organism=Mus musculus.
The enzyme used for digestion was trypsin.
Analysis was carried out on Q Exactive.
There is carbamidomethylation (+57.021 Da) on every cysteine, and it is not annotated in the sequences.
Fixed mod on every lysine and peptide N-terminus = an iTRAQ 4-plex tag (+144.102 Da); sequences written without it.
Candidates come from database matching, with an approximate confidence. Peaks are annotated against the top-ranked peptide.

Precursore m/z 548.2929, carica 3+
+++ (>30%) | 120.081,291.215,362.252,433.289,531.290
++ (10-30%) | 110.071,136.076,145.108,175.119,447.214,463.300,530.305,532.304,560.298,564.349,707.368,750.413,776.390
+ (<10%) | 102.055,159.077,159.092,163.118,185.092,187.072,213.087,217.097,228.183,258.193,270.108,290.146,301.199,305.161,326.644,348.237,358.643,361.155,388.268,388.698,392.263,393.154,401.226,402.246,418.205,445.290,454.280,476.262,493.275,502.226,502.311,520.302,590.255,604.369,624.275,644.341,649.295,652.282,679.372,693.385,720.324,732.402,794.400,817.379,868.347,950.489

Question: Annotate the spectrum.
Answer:
m/z 102.055: imm(E)
m/z 120.081: imm(F)
m/z 145.108: intact tag
m/z 159.077: int. GE-CO
m/z 187.072: int. GE
m/z 291.215: y1
m/z 362.252: y2
m/z 445.290: y3-H2O
m/z 447.214: b4
m/z 463.300: y3
m/z 532.304: a5
m/z 560.298: b5
m/z 564.349: y4
m/z 679.372: a6
m/z 693.385: y5
m/z 707.368: b6
m/z 732.402: y6-H2O
m/z 750.413: y6
m/z 776.390: b7-H2O
m/z 794.400: b7
m/z 950.489: b9

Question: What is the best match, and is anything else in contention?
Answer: GMGGLFSVGETTAK (0.99)

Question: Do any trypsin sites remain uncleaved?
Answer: No.

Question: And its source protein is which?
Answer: Mitochondrial inner membrane m-AAA protease component AFG3L2 (Afg3l2, Q8JZQ2), residues 283 to 296.

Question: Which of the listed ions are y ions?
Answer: y1, y2, y3, y4, y5 and y6.

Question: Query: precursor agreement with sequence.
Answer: Expected m/z 548.2953; deviation -4.3 ppm.